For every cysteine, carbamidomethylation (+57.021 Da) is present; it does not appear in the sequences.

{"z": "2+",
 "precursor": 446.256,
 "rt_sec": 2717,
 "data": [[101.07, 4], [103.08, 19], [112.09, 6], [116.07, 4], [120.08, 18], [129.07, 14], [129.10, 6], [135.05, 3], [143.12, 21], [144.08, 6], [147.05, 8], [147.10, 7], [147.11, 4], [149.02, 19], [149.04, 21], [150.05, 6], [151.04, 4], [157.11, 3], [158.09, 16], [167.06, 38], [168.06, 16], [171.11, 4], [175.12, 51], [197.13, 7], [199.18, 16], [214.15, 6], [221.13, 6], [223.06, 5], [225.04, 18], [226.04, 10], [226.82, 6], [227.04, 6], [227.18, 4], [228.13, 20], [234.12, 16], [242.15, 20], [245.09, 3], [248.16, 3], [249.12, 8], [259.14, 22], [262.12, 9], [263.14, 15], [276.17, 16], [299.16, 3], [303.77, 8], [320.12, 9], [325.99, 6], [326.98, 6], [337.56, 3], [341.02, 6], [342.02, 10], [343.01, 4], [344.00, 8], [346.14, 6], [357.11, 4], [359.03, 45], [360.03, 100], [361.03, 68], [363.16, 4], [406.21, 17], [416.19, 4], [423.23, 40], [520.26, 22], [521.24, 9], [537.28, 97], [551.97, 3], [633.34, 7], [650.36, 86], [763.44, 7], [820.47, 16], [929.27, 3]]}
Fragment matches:
101.07 → a2
112.09 → Imm-R-NH3
120.08 → Imm-F
129.07 → b2
143.12 → int. GI-CO
157.11 → y1-H2O
158.09 → y1-NH3
171.11 → int. GI
175.12 → y1
199.18 → int. II-CO
214.15 → a3
221.13 → int. FT-CO
227.18 → int. II
228.13 → int. IN
234.12 → int. NF-CO
242.15 → b3
249.12 → int. FT
259.14 → y2-NH3
262.12 → int. NF
276.17 → y2
406.21 → y3-NH3
423.23 → y3
520.26 → y4-NH3
537.28 → y4
633.34 → y5-NH3
650.36 → y5
763.44 → y6
820.47 → y7
Top candidate: AGIINFTR [secure, 99%]
Mods: none
Elemental formula: C40H66N12O11
Backbone bonds with an ion: 7 of 7
Protein: Fat body protein 2 (Pdh, Q9VV42)
Organism: Drosophila melanogaster
Observed mass: 890.497 Da

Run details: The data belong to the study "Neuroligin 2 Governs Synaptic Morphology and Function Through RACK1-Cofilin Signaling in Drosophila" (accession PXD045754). The sample is from Drosophila melanogaster. The digesting enzyme was trypsin. Run on Q Exactive, fragmented with HCD.